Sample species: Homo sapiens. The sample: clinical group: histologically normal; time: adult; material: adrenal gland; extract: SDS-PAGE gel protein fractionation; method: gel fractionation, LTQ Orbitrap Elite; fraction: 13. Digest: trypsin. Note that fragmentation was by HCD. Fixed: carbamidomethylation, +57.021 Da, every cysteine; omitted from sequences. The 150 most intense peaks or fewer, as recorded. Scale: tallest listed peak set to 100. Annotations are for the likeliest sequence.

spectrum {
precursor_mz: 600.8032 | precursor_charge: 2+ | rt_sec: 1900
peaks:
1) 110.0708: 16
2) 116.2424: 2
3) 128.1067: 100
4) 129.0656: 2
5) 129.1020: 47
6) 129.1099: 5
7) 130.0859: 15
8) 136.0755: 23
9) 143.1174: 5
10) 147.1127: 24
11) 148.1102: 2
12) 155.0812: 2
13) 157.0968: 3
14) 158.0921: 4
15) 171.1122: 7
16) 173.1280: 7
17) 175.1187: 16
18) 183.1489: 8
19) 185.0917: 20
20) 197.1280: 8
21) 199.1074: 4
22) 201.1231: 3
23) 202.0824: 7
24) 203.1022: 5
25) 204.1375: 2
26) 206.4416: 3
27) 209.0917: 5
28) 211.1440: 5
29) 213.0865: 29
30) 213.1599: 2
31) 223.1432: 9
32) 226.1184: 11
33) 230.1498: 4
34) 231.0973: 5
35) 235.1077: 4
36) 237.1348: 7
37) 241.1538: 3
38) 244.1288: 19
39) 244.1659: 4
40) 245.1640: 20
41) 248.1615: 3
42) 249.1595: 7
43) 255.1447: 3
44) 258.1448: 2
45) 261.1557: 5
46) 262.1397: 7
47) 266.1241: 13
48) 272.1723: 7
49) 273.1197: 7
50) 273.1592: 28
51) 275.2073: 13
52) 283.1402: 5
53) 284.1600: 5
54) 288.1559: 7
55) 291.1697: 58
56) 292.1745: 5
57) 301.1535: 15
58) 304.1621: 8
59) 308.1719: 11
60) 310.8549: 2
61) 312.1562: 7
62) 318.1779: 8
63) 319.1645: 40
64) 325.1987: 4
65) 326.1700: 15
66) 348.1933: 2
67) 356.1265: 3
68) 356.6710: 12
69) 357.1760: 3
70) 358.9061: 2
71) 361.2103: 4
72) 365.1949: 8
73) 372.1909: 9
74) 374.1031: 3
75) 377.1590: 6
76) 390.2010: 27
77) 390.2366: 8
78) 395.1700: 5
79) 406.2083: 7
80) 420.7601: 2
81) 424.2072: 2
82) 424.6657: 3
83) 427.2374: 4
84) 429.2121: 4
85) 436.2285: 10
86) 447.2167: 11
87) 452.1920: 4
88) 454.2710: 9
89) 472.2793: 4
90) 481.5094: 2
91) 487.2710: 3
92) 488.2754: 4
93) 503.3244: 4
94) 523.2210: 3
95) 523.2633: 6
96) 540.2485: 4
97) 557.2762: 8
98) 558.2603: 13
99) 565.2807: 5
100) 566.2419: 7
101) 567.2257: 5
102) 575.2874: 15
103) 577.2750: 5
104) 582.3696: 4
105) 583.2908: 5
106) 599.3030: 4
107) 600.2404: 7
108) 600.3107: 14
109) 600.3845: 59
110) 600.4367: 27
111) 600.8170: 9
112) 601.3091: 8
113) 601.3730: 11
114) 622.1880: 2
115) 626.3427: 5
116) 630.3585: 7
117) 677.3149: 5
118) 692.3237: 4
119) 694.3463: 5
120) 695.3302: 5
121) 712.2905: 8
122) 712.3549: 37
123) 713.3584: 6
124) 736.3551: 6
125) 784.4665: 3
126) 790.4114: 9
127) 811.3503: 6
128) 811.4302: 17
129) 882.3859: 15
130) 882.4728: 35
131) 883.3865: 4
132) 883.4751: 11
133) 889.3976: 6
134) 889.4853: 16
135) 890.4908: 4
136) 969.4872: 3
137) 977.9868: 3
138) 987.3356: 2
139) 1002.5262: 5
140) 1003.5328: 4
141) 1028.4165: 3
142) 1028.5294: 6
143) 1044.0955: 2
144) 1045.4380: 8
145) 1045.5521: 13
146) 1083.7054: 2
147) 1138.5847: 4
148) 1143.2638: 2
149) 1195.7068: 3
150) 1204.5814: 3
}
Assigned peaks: 128.1067 a_1 | 291.1697 a_2 | 129.1020 y_1-H2O | 319.1645 b_2 | 390.2010 b_3 | 147.1127 y_1 | 136.0755 immonium Y | 244.1288 y_2-NH3 | 110.0708 immonium H | 301.1535 b_2-H2O | 575.2874 y_5 | 130.0859 y_1-NH3 | 558.2603 y_5-NH3 | 356.6710 y_6(2+) | 447.2167 y_4 | 308.1719 int(AVH) | 436.2285 int(AVHQ) | 372.1909 b_3-H2O | 557.2762 y_5-H2O | 365.1949 int(VHQ) | 318.1779 y_3 | 406.2083 y_7(2+) | 523.2633 y_9(2+) | 377.1590 int(HQE-H2O) | 395.1700 int(HQE) | 129.1099 a_1 isotope | 292.1745 a_2 isotope | 261.1557 y_2 | 429.2121 y_4-H2O | 452.1920 int(HQEG) | 357.1760 y_6(2+) isotope
ID: (+42.01)-LYAVHQEGNK
Match probability: 0.99
Mods: acetylation on the N-terminus | Monoisotopic mass: 1199.5935 Da | Precursor mass error: -1.4 ppm | Protein: T-complex protein 1 subunit theta (CCT8, P50990) | Position in protein: 467-476 | Taxon: Homo sapiens | Observed mass: 1199.592 Da | Residues whose order the peaks leave open: none